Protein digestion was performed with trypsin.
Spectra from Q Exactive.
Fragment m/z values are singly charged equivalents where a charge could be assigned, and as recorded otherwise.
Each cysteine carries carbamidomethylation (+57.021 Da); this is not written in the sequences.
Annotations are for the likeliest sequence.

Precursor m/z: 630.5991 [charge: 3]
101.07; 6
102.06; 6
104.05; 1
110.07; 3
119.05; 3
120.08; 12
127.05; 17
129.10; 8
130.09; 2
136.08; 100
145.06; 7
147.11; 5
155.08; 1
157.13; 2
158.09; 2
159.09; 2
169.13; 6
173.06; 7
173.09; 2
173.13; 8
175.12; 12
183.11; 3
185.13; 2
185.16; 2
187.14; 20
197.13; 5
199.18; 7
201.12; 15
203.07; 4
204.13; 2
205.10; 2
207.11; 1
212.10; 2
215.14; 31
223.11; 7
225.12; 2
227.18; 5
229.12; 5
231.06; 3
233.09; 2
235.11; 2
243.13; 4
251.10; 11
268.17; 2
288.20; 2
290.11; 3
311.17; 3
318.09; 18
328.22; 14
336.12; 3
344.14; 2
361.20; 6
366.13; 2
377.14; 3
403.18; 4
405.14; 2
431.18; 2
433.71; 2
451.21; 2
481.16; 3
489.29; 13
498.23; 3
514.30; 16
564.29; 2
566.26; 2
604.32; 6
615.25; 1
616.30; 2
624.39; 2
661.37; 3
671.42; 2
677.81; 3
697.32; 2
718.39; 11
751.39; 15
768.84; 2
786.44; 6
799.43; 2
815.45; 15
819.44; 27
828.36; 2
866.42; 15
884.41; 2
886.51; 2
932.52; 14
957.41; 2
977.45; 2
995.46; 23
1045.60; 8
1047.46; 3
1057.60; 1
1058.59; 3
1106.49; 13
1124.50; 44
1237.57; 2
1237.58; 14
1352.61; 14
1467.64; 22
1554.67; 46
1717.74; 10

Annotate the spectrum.
175.12 = y1; 361.20 = y2; 489.29 = y3; 604.32 = y4; 751.39 = y5; 866.42 = y6; 433.71 = y6^2; 995.46 = y7; 498.23 = y7^2; 1124.50 = y8; 1237.58 = y9; 1352.61 = y10; 1467.64 = y11; 1554.67 = y12; 1717.74 = y13; 173.06 = b2; 336.12 = b3; 158.09 = y1-NH3; 977.45 = y7-H2O; 1106.49 = y8-H2O; 768.84 = y12-H2O^2; 405.14 = b4-H2O; 145.06 = a2; 201.12 = int(DI-CO); 203.07 = int(SD); 215.14 = int(IE-CO); 223.11 = int(YS-CO); 225.12 = int(IE-H2O); 229.12 = int(DI); 231.06 = int(DD); 233.09 = int(YS-H2O); 243.13 = int(IE); 251.10 = int(YS); 318.09 = int(SDD); 344.14 = int(DDI); 366.13 = int(DYS); 431.18 = int(SDDI); 481.16 = int(DYSD); 102.06 = imm(E); 120.08 = imm(F); 136.08 = imm(Y); 159.09 = imm(W)

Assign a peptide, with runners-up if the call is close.
GDYSDDIEEDFDKWR [confident]

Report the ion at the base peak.
The m/z 136.08 peak is imm(Y), meaning the immonium ion of tyrosine.

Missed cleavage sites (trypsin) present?
No cut occurred after K13, so the count is 1.